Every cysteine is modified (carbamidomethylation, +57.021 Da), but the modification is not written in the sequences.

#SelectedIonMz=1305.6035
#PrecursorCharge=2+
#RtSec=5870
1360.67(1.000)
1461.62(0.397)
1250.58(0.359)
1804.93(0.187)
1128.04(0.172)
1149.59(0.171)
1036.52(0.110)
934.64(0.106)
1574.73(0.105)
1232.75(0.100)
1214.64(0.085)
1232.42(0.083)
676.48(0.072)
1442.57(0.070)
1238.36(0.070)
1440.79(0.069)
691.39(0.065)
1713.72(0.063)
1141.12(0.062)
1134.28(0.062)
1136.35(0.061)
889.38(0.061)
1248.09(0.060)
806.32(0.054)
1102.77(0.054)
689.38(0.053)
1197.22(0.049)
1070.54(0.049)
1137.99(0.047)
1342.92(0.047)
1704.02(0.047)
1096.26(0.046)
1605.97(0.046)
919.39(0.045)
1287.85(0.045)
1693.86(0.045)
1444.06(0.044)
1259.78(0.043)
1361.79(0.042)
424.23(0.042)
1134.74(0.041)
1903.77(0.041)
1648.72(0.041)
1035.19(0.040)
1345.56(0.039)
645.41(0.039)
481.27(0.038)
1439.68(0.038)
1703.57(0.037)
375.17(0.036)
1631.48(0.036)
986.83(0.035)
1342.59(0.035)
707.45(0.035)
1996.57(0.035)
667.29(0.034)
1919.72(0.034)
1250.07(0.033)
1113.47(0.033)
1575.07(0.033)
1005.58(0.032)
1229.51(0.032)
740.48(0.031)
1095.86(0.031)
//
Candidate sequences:
- EVYEGEVTELTPEEAENPLGGYGK | 99%
Formula: C114H172N26O44
Theoretical neutral mass: 2609.2021 Da
Mass error: -3.7 ppm
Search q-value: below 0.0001
Observed mass: 2609.192 Da
Annotated peaks: y4 = 424.23; y5 = 481.27; y7 = 691.39; y9 = 934.64; y10 = 1005.58; y11 = 1134.74; y13 = 1360.67; y14 = 1461.62; y15 = 1574.73; y16 = 1704.02; y17 = 1804.93; b6 = 707.45; b7 = 806.32; b9 = 1036.52; b10 = 1149.59; b11 = 1250.58; b17 = 1919.72; y13-H2O = 1342.59; b6-H2O = 689.38; b8-H2O = 889.38; a15 = 1648.72; b11-H2O or y23-H2O²⁺ = 1232.42; y13 iso1 = 1361.79

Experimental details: Origin (species): Prymnesium parvum. Conditions of this sample: strain: 12B1; material: lyophilized cell pellet; extract: tryptic peptides (urea/SDS lysate). The sample was digested using trypsin. Data were collected with CID fragmentation on Orbitrap Fusion. Fragment tolerance: 0.5 m/z.